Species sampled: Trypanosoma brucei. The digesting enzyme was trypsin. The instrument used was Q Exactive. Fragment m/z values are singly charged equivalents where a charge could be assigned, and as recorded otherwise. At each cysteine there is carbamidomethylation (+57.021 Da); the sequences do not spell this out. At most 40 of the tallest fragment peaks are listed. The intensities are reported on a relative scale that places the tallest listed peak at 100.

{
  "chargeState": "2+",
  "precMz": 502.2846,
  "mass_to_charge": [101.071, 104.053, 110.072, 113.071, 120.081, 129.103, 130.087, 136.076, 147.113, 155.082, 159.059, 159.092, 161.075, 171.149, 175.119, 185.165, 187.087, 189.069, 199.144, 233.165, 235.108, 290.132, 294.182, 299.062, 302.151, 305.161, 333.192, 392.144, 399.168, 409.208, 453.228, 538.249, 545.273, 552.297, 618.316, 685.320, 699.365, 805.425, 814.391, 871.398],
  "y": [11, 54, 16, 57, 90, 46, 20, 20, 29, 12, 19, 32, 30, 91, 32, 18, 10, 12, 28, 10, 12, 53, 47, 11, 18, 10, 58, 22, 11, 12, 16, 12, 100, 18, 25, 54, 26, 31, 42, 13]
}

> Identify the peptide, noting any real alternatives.
VVFLPDWK
How sure: firm, 98%

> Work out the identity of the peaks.
ion	m/z
y1	147.11
y2	333.19
y4	545.27
y6	805.43
b2	199.14
y1-H2O	129.10
y1-NH3	130.09
a2	171.15
int PDW	399.17
immonium F	120.08
immonium W	159.09

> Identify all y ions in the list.
y1, y2, y4 and y6.

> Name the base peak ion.
m/z 545.273 = y4; the last 4 residues (PDWK), charge 1+.